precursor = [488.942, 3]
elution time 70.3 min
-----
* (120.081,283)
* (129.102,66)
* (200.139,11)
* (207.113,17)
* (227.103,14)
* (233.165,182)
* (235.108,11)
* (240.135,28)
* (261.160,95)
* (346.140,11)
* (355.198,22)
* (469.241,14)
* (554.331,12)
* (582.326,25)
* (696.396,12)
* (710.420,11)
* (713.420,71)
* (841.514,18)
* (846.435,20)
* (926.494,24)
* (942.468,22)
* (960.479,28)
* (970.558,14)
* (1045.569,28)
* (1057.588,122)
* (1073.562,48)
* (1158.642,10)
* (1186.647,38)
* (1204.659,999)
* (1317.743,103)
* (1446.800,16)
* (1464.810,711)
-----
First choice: FLFSEKPEKNLL (99%)
Formula: C70H109N15O19
Theoretical neutral mass: 1463.8024 Da
Bonds covered: 6 of 11
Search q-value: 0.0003
Source protein: DNA-dependent protein kinase catalytic subunit (PRKDC, P78527)
Organism: Homo sapiens
Precursor neutral mass: 1463.804 Da
Stretches of unproven order: P7-L12
Fragment ions:
1204.659 → y10+
1464.810 → precursor+
120.081 → imm. F
233.165 → a2+
1057.588 → y9+
1317.743 → y11+
261.160 → b2+
713.420 → y6+
1186.647 → y10-H2O+
960.479 → b8-H2O+
582.326 → internal-PEKNL
355.198 → internal-EKP
841.514 → y7+
207.113 → internal-FS-CO
970.558 → y8+
469.241 → internal-PEKN
227.103 → internal-PE
696.396 → y6-NH3+
235.108 → internal-FS

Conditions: Origin (species): Homo sapiens. Recorded for this sample: run type: fraction series; strain: SK-N-MC expressing HLA-A*02:01; material: cells; health: Ewing sarcoma; treatment: untreated; extract: HLA class I peptides (bb7.2 immunoprecipitation); fraction: 10. Protease treatment was omitted before the peptides were measured. Instrument for these spectra: Orbitrap Fusion.